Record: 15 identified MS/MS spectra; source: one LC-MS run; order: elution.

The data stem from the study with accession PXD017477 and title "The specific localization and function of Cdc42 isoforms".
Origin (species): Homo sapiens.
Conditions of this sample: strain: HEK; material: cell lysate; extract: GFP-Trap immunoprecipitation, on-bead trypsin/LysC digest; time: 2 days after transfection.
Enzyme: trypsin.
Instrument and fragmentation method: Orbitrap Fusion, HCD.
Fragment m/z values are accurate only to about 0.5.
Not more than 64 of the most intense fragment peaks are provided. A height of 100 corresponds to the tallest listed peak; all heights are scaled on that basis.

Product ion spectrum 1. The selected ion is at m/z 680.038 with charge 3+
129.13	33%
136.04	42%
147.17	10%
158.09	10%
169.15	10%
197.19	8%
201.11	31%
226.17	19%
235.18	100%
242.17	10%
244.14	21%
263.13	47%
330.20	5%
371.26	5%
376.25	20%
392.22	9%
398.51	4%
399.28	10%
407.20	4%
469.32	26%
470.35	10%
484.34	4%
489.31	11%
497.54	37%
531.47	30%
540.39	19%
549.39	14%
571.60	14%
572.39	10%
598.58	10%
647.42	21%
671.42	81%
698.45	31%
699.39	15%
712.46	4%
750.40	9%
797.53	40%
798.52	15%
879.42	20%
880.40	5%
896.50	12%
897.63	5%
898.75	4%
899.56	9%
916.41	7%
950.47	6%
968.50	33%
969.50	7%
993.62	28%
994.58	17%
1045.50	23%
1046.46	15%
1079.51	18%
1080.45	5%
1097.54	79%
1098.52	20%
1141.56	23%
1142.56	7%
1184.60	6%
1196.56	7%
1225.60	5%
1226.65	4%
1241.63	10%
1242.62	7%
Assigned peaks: 147.17 = y1; 244.14 = y2; 469.32 = y4; 235.18 = y4 2+; 698.45 = y6; 797.53 = y7; 399.28 = y7 2+; 896.50 = y8; 993.62 = y9; 497.54 = y9 2+; 1225.60 = y11; 242.17 = b2; 371.26 = b3; 484.34 = b4; 407.20 = b7 2+; 916.41 = b8; 1045.50 = b9; 1142.56 = b10; 571.60 = b10 2+; 1241.63 = b11; 129.13 = y1-H2O; 226.17 = y2-H2O; 470.35 = y4 isotope; 699.39 = y6 isotope; 798.52 = y7 isotope; 897.63 = y8 isotope; 994.58 = y9 isotope; 1046.46 = b9 isotope; 1226.65 = y11 isotope; 1242.62 = b11 isotope
Best hit: IKELNNTCEPVVTQPKPK
Est. probability: 0.90

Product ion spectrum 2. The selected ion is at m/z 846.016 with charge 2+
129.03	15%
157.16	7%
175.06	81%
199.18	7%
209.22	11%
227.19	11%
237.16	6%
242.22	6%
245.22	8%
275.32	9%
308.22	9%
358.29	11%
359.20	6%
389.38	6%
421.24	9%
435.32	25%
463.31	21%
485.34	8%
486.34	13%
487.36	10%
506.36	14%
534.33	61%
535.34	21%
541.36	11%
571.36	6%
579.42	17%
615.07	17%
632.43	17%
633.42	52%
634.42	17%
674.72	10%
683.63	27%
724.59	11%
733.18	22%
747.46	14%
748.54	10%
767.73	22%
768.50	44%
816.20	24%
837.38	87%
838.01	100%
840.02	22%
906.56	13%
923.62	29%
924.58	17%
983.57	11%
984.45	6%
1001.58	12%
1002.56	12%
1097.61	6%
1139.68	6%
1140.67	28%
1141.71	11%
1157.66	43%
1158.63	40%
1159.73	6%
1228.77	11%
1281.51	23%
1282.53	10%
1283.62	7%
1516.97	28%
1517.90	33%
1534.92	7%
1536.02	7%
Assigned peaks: 175.06 = y1; 923.62 = y8; 1157.66 = y10; 579.42 = y10 2+; 1228.77 = y11; 615.07 = y11 2+; 683.63 = y12 2+; 733.18 = y13 2+; 227.19 = b2; 463.31 = b4; 534.33 = b5; 768.50 = b7; 1516.97 = b14; 157.16 = y1-H2O; 906.56 = y8-NH3; 1139.68 = y10-H2O; 1140.67 = y10-NH3; 209.22 = b2-H2O; 308.22 = b3-H2O; 199.18 = a2; 435.32 = a4; 506.36 = a5; 837.38 = precursor-H2O 2+; 535.34 = b5 isotope; 924.58 = y8 isotope; 1141.71 = y10-NH3 isotope; 1517.90 = b14 isotope
Best hit: ILVHAPHPPLSVVRR
Est. probability: 0.90
Modifications: none
Matched intensity: 55%
Order not shown by the fragments: P6-H7, P8-R14

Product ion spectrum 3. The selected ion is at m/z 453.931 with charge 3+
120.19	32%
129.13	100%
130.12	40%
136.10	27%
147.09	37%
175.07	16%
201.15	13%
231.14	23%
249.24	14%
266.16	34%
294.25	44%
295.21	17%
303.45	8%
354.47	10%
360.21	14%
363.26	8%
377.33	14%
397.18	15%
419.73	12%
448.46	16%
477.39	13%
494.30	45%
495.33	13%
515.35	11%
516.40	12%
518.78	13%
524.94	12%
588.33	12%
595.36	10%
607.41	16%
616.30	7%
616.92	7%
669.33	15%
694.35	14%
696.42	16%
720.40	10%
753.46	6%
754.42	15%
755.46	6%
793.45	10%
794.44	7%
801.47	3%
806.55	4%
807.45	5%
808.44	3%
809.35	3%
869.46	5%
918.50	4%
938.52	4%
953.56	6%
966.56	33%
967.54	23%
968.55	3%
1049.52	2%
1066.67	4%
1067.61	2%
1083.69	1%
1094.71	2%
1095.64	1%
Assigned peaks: 147.09 = y1; 294.25 = y2; 494.30 = y4; 754.42 = y6; 869.46 = y7; 966.56 = y8; 1094.71 = y9; 616.30 = y10 2+; 266.16 = b2; 753.46 = b6; 377.33 = b6 2+; 953.56 = b8; 477.39 = b8 2+; 1066.67 = b9; 129.13 = y1-H2O; 588.33 = b5-H2O; 524.94 = b9-H2O 2+; 607.41 = y5 or b10 2+; 120.19 = immonium F; 495.33 = y4 isotope; 755.46 = y6 isotope; 967.54 = y8 isotope; 1067.61 = b9 isotope; 1095.64 = y9 isotope
Best hit: KHKPDFISLFK
Est. probability: 0.99
Modifications: none
Matched intensity: 55%
Order not shown by the fragments: none

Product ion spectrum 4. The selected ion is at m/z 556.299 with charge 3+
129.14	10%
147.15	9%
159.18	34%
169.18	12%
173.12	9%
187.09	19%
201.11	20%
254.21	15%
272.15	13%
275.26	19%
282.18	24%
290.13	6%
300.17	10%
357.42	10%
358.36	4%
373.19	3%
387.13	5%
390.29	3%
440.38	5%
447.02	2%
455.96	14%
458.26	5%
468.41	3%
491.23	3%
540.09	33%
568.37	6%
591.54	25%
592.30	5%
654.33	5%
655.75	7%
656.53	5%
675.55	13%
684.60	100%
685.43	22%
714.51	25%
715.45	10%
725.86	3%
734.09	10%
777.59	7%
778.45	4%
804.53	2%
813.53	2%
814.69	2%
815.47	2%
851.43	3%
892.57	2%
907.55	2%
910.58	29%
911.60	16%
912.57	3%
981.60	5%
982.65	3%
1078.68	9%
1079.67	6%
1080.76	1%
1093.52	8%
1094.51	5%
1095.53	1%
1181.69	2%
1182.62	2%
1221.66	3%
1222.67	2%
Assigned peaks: 147.15 = y1; 275.26 = y2; 390.29 = y3; 714.51 = y6; 813.53 = y7; 910.58 = y8; 455.96 = y8 2+; 981.60 = y9; 491.23 = y9 2+; 1078.68 = y10; 540.09 = y10 2+; 1181.69 = y11; 591.54 = y11 2+; 655.75 = y12 2+; 684.60 = y13 2+; 734.09 = y14 2+; 777.59 = y15 2+; 201.11 = b2; 300.17 = b3; 129.14 = y1-H2O; 373.19 = y3-NH3; 675.55 = y13-H2O 2+; 282.18 = b3-H2O; 173.12 = a2; 272.15 = a3; 458.26 = a5; 715.45 = y6 isotope; 911.60 = y8 isotope; 982.65 = y9 isotope; 1079.67 = y10 isotope
Best hit: [+42.0106]-ASVGECPAPVPVKDKK
Est. probability: 0.90

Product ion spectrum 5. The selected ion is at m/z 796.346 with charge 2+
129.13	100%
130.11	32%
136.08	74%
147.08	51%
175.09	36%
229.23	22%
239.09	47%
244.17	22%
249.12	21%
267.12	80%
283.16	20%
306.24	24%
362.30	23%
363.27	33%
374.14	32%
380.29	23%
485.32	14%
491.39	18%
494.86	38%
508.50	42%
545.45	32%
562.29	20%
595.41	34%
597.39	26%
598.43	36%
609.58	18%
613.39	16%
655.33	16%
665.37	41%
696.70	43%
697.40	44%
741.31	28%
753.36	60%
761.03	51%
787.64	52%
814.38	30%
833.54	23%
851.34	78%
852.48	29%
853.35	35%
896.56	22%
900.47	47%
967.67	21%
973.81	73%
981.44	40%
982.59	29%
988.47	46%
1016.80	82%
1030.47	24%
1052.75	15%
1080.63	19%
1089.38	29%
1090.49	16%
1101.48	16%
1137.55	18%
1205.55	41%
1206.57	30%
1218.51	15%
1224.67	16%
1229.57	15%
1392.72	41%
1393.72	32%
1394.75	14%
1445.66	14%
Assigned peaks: 147.08 = y1; 363.27 = y3; 491.39 = y4; 562.29 = y5; 665.37 = y6; 851.34 = y7; 988.47 = y8; 494.86 = y8 2+; 1089.38 = y9; 545.45 = y9 2+; 1218.51 = y10; 374.14 = b3; 741.31 = b6; 1030.47 = b8; 1101.48 = b9; 1229.57 = b10; 1445.66 = b12; 129.13 = y1-H2O; 485.32 = b4-H2O; 787.64 = precursor-H2O 2+; 136.08 = immonium Y; 852.48 = y7 isotope; 1090.49 = y9 isotope
Best hit: [-17.0265]-QYVETHWCAQSEK
Est. probability: 0.90

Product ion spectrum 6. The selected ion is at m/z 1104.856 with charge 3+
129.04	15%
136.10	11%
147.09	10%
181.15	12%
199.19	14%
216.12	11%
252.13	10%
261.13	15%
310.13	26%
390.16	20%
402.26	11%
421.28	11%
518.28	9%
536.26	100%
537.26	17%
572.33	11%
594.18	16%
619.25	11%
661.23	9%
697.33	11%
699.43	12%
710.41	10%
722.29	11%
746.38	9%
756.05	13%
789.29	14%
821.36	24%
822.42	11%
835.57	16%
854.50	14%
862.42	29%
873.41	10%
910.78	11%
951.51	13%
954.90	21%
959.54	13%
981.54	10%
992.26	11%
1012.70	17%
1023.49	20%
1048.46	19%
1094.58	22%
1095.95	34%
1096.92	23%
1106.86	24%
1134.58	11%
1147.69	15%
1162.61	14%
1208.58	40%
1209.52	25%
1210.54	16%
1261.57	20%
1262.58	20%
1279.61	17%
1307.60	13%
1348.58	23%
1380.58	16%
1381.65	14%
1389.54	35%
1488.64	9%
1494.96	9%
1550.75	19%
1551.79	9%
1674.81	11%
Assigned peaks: 147.09 = y1; 261.13 = y3; 390.16 = y4; 518.28 = y5; 619.25 = y6; 1023.49 = y10; 1208.58 = y12; 1279.61 = y13; 1380.58 = y14; 1094.58 = b10; 1550.75 = b14; 910.78 = b17 2+; 129.04 = y1-H2O; 1134.58 = y11-NH3; 1261.57 = y13-H2O; 572.33 = b5-NH3; 199.19 = a2; 951.51 = a9; 1262.58 = y25 2+ or y13-NH3; 1389.54 = b27-H2O 2+ or b27-NH3 2+; 1209.52 = y12 isotope; 1381.65 = y14 isotope; 1551.79 = b14 isotope
Best hit: LLQHPSICSDPTEEPTALTAGQSTSETQEGGK
Est. probability: 0.90

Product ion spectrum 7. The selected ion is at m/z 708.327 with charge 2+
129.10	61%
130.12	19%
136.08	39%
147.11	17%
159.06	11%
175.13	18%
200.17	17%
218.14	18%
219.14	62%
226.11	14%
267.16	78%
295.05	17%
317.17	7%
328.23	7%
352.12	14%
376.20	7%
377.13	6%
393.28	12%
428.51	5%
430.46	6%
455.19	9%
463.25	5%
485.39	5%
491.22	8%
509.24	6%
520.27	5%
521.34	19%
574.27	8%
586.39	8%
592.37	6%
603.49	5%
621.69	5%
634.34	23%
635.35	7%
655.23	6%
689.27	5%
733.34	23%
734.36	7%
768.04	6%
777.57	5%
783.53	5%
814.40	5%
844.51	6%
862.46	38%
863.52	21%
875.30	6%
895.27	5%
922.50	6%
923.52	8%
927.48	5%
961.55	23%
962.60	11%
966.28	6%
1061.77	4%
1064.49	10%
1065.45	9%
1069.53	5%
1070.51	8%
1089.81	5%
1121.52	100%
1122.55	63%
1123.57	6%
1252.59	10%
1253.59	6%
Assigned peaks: 175.13 = y1; 393.28 = y3; 521.34 = y4; 634.34 = y5; 733.34 = y6; 862.46 = y7; 961.55 = y8; 1064.49 = y9; 1121.52 = y10; 1252.59 = y11; 295.05 = b2; 352.12 = b3; 455.19 = b4; 895.27 = b8; 376.20 = y3-NH3; 844.51 = y7-H2O; 267.16 = a2; 655.23 = a6; 635.35 = y5 isotope; 734.36 = y6 isotope; 863.52 = y7 isotope; 962.60 = y8 isotope; 1122.55 = y10 isotope; 1253.59 = y11 isotope
Best hit: YMGCVEVLQSMR
Est. probability: 0.90

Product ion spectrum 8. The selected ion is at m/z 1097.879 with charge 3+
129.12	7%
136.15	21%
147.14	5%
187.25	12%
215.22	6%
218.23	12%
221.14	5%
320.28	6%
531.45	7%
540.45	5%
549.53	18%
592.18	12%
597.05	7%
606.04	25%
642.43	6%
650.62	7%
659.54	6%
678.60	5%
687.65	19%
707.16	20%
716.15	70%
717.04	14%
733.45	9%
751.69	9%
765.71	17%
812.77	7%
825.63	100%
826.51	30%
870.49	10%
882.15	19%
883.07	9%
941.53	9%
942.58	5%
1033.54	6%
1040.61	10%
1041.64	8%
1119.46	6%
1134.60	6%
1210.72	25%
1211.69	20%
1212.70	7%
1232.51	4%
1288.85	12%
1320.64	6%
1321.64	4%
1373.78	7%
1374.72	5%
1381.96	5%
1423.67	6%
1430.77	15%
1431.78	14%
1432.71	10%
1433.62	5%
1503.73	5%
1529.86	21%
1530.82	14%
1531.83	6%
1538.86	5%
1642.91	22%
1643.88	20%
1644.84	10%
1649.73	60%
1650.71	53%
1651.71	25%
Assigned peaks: 147.14 = y1; 218.23 = y2; 531.45 = y5; 733.45 = y7; 870.49 = y8; 1033.54 = y9; 1134.60 = y10; 1320.64 = y12; 1423.67 = y13; 1649.73 = y15; 825.63 = y15 2+; 882.15 = y16 2+; 751.69 = y21 3+; 215.22 = b2; 642.43 = b6; 941.53 = b9; 1040.61 = b10; 549.53 = b11 2+; 1210.72 = b12; 606.04 = b12 2+; 1373.78 = b13; 687.65 = b13 2+; 1430.77 = b14; 716.15 = b14 2+; 1529.86 = b15; 765.71 = b15 2+; 1642.91 = b16; 129.12 = y1-H2O; 187.25 = a2 or b4 2+; 136.15 = immonium Y; 942.58 = b9 isotope; 1321.64 = y12 isotope; 1374.72 = b13 isotope; 1431.78 = b14 isotope; 1530.82 = b15 isotope; 1643.88 = b16 isotope; 1650.71 = y15 isotope
Best hit: TLSALRSPDVGLYGVIPECGETYHSDLAEAK
Est. probability: 0.90

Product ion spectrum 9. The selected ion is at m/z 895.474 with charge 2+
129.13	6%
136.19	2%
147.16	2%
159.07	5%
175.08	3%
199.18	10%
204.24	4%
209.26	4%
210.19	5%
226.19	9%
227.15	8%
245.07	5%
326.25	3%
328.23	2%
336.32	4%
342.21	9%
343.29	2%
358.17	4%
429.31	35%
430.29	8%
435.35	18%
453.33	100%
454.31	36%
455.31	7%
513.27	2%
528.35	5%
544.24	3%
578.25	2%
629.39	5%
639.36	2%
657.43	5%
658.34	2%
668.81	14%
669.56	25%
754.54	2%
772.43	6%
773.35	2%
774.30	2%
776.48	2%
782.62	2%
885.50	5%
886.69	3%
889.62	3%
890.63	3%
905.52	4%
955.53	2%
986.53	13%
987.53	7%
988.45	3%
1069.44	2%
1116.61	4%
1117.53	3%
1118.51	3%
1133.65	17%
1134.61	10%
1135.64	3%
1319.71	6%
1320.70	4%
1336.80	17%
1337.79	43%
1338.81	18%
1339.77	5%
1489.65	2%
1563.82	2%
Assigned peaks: 147.16 = y1; 204.24 = y2; 429.31 = y4; 528.35 = y5; 772.43 = y7; 885.50 = y8; 986.53 = y9; 1133.65 = y10; 1319.71 = y11; 1563.82 = y13; 782.62 = y13 2+; 227.15 = b2; 342.21 = b3; 905.52 = b7; 129.13 = y1-H2O; 1116.61 = y10-NH3; 209.26 = b2-H2O; 210.19 = b2-NH3; 453.33 = b4-H2O; 199.18 = a2; 629.39 = a5; 159.07 = immonium W; 430.29 = y4 isotope; 454.31 = b4-H2O isotope; 773.35 = y7 isotope; 886.69 = y8 isotope; 987.53 = y9 isotope; 1117.53 = y10-NH3 isotope; 1134.61 = y10 isotope; 1320.70 = y11 isotope
Best hit: LLDEWFTLDEVPKGK
Est. probability: 0.99
Modifications: none
Matched intensity: 60%
Order not shown by the fragments: D9-E10, P12-K13

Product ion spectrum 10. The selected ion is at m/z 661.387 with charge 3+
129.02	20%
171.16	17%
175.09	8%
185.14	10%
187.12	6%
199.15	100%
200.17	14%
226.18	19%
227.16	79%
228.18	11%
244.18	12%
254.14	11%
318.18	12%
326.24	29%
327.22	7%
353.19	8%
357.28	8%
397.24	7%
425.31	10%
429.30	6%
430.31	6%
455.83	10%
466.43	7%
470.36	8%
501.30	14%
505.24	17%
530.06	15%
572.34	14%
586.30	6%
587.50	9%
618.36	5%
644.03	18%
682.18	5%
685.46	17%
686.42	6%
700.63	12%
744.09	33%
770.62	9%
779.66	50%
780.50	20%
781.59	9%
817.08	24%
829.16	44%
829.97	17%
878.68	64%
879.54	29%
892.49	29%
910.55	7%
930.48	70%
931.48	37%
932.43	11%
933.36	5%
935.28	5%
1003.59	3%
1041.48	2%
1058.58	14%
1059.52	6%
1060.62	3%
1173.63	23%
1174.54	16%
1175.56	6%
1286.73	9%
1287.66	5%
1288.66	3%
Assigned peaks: 175.09 = y1; 505.24 = y5; 618.36 = y6; 930.48 = y9; 1058.58 = y10; 530.06 = y10 2+; 1173.63 = y11; 587.50 = y11 2+; 1286.73 = y12; 644.03 = y12 2+; 700.63 = y13 2+; 744.09 = y14 2+; 779.66 = y15 2+; 829.16 = y16 2+; 878.68 = y17 2+; 586.30 = y17 3+; 935.28 = y18 2+; 227.16 = b2; 326.24 = b3; 425.31 = b4; 1041.48 = y10-NH3; 770.62 = y15-H2O 2+; 199.15 = a2; 397.24 = a4; 931.48 = y9 isotope; 1059.52 = y10 isotope; 1174.54 = y11 isotope; 1287.66 = y12 isotope
Best hit: LIVVASLIDKPTNLGGLCR
Est. probability: 0.90

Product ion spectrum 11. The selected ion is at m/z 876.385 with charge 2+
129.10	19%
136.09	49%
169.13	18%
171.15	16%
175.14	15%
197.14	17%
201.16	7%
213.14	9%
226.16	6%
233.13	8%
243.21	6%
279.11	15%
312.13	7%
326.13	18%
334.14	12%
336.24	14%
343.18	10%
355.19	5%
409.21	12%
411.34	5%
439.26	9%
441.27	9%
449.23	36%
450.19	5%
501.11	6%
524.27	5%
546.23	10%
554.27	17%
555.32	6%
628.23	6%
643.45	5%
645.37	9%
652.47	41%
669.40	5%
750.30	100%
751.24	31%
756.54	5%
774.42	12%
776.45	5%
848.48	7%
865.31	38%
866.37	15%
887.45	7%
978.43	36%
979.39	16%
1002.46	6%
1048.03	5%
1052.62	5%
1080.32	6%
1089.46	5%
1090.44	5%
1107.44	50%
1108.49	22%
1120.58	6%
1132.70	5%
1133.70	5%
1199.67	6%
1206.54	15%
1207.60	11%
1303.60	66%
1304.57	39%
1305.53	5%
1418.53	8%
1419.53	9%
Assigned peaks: 175.14 = y1; 409.21 = y3; 524.27 = y4; 750.30 = y6; 865.31 = y7; 978.43 = y8; 1107.44 = y9; 554.27 = y9 2+; 1206.54 = y10; 1303.60 = y11; 652.47 = y11 2+; 1418.53 = y12; 171.15 = b2; 334.14 = b3; 449.23 = b4; 546.23 = b5; 645.37 = b6; 774.42 = b7; 887.45 = b8; 1002.46 = b9; 1089.46 = y9-H2O; 1090.44 = y9-NH3; 643.45 = y11-H2O 2+; 136.09 = immonium Y; 450.19 = b4 isotope; 751.24 = y6 isotope; 866.37 = y7 isotope; 979.39 = y8 isotope; 1108.49 = y9 isotope; 1207.60 = y10 isotope; 1304.57 = y11 isotope; 1419.53 = y12 isotope
Best hit: LGYDPVELDPEDMCR
Est. probability: 0.90

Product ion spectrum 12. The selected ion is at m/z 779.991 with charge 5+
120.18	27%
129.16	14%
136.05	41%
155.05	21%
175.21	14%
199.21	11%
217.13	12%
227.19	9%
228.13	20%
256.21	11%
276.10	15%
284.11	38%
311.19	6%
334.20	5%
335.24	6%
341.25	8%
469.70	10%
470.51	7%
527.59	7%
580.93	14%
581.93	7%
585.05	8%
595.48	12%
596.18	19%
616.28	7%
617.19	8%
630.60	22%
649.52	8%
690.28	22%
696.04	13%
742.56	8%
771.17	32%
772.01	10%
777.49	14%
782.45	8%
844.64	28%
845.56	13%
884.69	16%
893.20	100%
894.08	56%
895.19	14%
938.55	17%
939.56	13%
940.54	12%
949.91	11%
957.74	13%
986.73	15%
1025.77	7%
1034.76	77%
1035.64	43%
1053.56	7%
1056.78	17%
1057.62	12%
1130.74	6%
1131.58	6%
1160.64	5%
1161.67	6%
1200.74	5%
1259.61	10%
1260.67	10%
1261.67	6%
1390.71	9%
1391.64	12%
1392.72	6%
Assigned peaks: 175.21 = y1; 938.55 = y7; 469.70 = y7 2+; 1053.56 = y8; 527.59 = y8 2+; 585.05 = y9 2+; 649.52 = y10 2+; 742.56 = y12 2+; 771.17 = y13 2+; 844.64 = y14 2+; 893.20 = y15 2+; 957.74 = y16 2+; 1034.76 = y18 2+; 690.28 = y18 3+; 228.13 = b2; 341.25 = b3; 335.24 = b6 2+; 1160.64 = b10; 580.93 = b10 2+; 1259.61 = b11; 630.60 = b11 2+; 1390.71 = b12; 696.04 = b12 2+; 777.49 = b13 2+; 1056.78 = b18 2+; 120.18 = immonium F; 136.05 = immonium Y; 1260.67 = b11 isotope
Best hit: LNLLQSHPQEVMYFQPGEPFGSVEDDHIPFLRR
Est. probability: 0.99
Modifications: none
Matched intensity: 54%
Order not shown by the fragments: L1-N2, L4-S6, H7-E10, F14-Q15, P16-G17, S22-V23, H27-R32

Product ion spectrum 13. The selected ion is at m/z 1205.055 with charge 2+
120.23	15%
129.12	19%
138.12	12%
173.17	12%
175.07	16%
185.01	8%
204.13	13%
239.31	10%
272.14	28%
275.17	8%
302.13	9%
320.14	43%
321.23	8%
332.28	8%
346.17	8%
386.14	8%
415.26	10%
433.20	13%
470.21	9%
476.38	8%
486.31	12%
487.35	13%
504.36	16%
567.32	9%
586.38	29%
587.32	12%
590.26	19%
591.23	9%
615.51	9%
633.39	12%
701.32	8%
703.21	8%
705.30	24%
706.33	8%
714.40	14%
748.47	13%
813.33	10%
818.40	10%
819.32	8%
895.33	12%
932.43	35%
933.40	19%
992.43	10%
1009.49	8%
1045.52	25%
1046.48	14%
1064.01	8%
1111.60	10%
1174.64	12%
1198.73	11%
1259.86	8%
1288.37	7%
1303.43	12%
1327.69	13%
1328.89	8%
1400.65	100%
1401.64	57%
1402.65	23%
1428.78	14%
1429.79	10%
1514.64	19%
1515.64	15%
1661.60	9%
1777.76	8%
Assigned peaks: 175.07 = y1; 272.14 = y2; 386.14 = y3; 487.35 = y4; 590.26 = y5; 705.30 = y6; 818.40 = y7; 932.43 = y8; 1045.52 = y9; 1174.64 = y10; 1400.65 = y12; 701.32 = y12 2+; 1514.64 = y13; 173.17 = b2; 320.14 = b3; 433.20 = b4; 504.36 = b5; 633.39 = b6; 748.47 = b7; 895.33 = b8; 1009.49 = b9; 470.21 = y4-NH3; 302.13 = b3-H2O; 415.26 = b4-H2O; 486.31 = b5-H2O; 992.43 = b9-NH3; 476.38 = a5; 120.23 = immonium F; 591.23 = y5 isotope; 706.33 = y6 isotope; 933.40 = y8 isotope; 1046.48 = y9 isotope; 1401.64 = y12 isotope; 1515.64 = y13 isotope
Best hit: TAFLAEDFNPEEINLDCTNPR
Est. probability: 0.90

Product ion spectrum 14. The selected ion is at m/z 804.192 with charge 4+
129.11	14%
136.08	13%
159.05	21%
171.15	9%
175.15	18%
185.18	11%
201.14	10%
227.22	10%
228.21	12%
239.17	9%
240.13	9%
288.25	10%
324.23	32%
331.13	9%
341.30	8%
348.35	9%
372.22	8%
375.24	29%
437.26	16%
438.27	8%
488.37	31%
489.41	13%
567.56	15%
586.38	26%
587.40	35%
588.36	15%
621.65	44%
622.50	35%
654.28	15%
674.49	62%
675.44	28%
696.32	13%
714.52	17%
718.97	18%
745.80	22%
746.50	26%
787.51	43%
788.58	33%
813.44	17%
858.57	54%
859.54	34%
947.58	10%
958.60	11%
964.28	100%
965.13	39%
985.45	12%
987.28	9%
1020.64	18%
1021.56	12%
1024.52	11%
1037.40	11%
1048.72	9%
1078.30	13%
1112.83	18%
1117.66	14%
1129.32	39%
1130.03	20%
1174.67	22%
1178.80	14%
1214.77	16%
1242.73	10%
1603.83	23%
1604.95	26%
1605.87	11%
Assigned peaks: 175.15 = y1; 288.25 = y2; 375.24 = y3; 488.37 = y4; 587.40 = y5; 674.49 = y6; 787.51 = y7; 858.57 = y8; 1117.66 = y11; 1174.67 = y12; 1603.83 = b14; 964.28 = b17 2+; 1020.64 = b18 2+; 718.97 = b20 3+; 1129.32 = b21 2+; 1178.80 = b22 2+; 489.41 = y4 isotope; 588.36 = y5 isotope; 675.44 = y6 isotope; 859.54 = y8 isotope; 1604.95 = b14 isotope
Best hit: LTNLNVDRNHLEALPPEIGGCVALSVLSLR
Est. probability: 0.90

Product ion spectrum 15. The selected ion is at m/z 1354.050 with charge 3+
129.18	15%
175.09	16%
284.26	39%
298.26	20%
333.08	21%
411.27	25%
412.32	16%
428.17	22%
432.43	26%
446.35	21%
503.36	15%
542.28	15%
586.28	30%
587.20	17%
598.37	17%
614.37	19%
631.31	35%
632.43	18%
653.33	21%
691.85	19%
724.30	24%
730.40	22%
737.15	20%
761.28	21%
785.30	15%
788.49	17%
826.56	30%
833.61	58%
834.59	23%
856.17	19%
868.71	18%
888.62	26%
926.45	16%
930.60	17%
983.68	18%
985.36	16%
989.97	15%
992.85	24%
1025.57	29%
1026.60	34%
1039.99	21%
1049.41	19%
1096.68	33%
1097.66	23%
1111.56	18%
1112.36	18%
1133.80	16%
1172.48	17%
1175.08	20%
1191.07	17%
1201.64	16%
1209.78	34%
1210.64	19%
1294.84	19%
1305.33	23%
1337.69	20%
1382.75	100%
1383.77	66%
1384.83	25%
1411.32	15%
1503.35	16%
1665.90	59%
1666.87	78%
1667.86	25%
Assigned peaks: 432.43 = y4; 503.36 = y5; 631.31 = y6; 730.40 = y7; 1172.48 = y11; 1382.75 = y13; 691.85 = y13 2+; 1665.90 = y15; 833.61 = y15 2+; 428.17 = b5; 653.33 = b7; 724.30 = b8; 1025.57 = b11; 1096.68 = b12; 1209.78 = b13; 1337.69 = b14; 826.56 = b17 2+; 992.85 = b20 2+; 1049.41 = b21 2+; 614.37 = y6-NH3; 411.27 = b5-NH3; 983.68 = b20-H2O 2+; 1039.99 = b21-H2O 2+; 129.18 = b3 2+ or y1-H2O; 632.43 = y6 isotope; 1097.66 = b12 isotope; 1210.64 = b13 isotope; 1383.77 = y13 isotope
Best hit: KGAGNPQASTLALQSNITQCLLGQPWPLNEAQVQASVVK
Est. probability: 0.90